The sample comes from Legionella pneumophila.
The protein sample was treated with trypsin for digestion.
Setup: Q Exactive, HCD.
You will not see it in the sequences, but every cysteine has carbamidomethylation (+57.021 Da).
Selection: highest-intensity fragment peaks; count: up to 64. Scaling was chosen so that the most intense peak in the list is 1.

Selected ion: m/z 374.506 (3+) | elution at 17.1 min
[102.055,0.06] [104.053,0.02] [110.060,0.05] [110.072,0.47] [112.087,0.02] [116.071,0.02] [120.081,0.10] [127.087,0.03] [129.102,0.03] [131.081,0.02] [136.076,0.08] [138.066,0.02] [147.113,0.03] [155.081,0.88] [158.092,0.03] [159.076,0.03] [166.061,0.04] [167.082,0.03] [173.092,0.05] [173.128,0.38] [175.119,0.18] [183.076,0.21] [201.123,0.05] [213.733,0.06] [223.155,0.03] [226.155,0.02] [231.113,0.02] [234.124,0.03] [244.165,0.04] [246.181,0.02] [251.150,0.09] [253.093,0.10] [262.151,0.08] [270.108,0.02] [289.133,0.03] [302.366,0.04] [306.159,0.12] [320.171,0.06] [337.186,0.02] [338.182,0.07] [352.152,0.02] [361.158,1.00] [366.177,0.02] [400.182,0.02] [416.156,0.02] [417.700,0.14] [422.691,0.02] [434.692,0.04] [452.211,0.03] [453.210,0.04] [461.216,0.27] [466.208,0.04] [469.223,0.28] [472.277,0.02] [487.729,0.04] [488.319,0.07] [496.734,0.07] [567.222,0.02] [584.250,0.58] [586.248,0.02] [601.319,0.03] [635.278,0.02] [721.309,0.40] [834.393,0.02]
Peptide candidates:
1. EASLHDYMR [secure, 99%]
PTMs: none
Calculated monoisotopic mass: 1120.4971 Da
Explained intensity: 74%
Protein: ATP synthase subunit alpha 2 (atpA2, Q5ZR99)
Protein's organism: Legionella pneumophila
Precursor neutral mass: 1120.496 Da
Residues the ladder does not order: none
Peak labels: 102.055 (a1), 104.053 (Imm-M), 110.072 (Imm-H), 112.087 (Imm-R-NH3), 131.081 (internal-AS-CO), 136.076 (Imm-Y), 158.092 (y1-NH3), 159.076 (internal-AS), 173.092 (a2), 173.128 (internal-SL-CO), 175.119 (y1), 183.076 (b2-H2O), 201.123 (internal-SL), 223.155 (internal-LH-CO), 251.150 (internal-LH), 253.093 (internal-HD), 270.108 (b3-H2O), 289.133 (y2-NH3), 306.159 (y2), 320.171 (internal-SLH-H2O), 338.182 (internal-SLH), 352.152 (y5-H2O++), 361.158 (y5++), 366.177 (internal-LHD), 416.156 (internal-HDY), 417.700 (y6++), 452.211 (y7-H2O++), 453.210 (internal-SLHD), 461.216 (y7++), 469.223 (y3), 487.729 (y8-H2O++), 496.734 (y8++), 567.222 (y4-NH3), 584.250 (y4), 635.278 (b6-H2O), 721.309 (y5), 834.393 (y6)